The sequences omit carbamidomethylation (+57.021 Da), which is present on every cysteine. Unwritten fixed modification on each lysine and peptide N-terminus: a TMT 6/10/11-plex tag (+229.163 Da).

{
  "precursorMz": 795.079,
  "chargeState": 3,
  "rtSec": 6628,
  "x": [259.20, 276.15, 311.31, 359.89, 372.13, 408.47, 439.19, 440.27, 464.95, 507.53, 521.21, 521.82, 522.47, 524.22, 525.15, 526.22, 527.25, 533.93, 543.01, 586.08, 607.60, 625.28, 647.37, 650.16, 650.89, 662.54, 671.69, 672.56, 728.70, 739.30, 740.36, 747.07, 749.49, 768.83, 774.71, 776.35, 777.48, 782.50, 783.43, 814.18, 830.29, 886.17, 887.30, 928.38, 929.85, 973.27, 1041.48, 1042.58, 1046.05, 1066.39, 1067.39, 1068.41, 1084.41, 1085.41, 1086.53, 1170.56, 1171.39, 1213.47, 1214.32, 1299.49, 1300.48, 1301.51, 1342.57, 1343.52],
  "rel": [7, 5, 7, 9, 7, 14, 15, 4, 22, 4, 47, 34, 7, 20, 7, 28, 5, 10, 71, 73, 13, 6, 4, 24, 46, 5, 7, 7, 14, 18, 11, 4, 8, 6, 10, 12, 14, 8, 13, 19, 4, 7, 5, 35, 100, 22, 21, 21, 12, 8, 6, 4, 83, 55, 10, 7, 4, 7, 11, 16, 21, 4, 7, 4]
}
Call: MYPPPLIEEPTFNVSYTR
ID confidence: very strong
Calculated mass: 2382.2133 Da | Cleavages seen: 11 of 17 | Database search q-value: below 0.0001 | Protein's organism: Mus musculus
What each peak is:
276.15: y2+
439.19: y3+
440.27: y3+ iso1
521.21: b7++
524.22: b2+
525.15: b2+ iso1
526.22: y4+
527.25: y4+ iso1
533.93: y9-H2O++
543.01: y9++
607.60: y10++
625.28: y5+
650.16: b9++
671.69: y11++
728.70: y12++
739.30: y6+
740.36: y6+ iso1
749.49: b11++
776.35: y13-NH3++ or y13-H2O++
928.38: b6+
929.85: b14++
973.27: b15++
1041.48: b7+
1084.41: y9+
1085.41: y9+ iso1
1170.56: b8+
1171.39: b8+ iso1
1213.47: y10+
1299.49: b9+
1342.57: y11+
1343.52: y11+ iso1

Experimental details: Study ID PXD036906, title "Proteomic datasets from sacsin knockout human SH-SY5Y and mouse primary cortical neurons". Sample organism: Mus musculus. Digest: trypsin. Ions fragmented via CID. Fragment masses are of low resolution, good to about 0.5 m/z.